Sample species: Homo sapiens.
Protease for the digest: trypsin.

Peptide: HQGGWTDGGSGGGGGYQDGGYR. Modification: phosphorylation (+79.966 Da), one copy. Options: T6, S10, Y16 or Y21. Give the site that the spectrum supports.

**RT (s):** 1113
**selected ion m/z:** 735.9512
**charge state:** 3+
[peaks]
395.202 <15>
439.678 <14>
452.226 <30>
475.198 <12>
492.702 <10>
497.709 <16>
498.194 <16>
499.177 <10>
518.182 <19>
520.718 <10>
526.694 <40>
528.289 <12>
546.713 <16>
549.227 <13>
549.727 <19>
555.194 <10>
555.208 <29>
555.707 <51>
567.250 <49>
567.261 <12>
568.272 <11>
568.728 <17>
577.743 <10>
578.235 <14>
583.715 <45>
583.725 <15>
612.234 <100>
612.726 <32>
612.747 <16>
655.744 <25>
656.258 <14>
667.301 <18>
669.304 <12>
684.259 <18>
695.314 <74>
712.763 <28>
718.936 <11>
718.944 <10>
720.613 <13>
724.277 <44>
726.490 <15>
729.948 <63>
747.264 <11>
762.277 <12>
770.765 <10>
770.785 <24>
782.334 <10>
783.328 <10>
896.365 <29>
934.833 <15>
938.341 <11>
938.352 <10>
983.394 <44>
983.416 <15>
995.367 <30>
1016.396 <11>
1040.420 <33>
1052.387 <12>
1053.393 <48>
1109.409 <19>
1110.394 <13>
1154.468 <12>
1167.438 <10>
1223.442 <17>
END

There is a fit between y4 at 452.226, y5 at 567.250 and y6 at 695.314 and Y16, and none between y4 at 452.226, y5 at 567.250 and y6 at 695.314 and Y21. Fits Y16, not S10: y11 2+ at 583.715, y12 2+ at 612.234 and b10 at 983.394. The modification must be on Y16, not on T6, to fit y11 2+ at 583.715, y12 2+ at 612.234 and b10 at 983.394. With the modification at Y16, the peptide reads HQGGWTDGGSGGGGGY[Phospho]QDGGYR.

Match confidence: 99%
Marked peaks: y12 2+ 612.234, y6 695.314, parent-H2O 3+ 729.948, y5 567.250, y11 2+ 583.715, b10 983.394, y9 2+ 526.694, b11 1040.420, y4 452.226, y8 995.367, b9 896.365, y10 2+ 555.208, y15 2+ 712.763, y13 2+ 655.744, y10 1109.409, y9-NH3 2+ 518.182, b6 667.301, y14 2+ 684.259, b13-H2O 2+ 568.728, y12 1223.442, y8 2+ 498.194, y3 395.202, b20 2+ 934.833, b9-H2O 2+ 439.678, b12 2+ 549.227, y9 1052.387, b13 1154.468, b16-H2O 2+ 747.264, y7 938.341, b11 2+ 520.718, b7 782.334, b13 2+ 577.743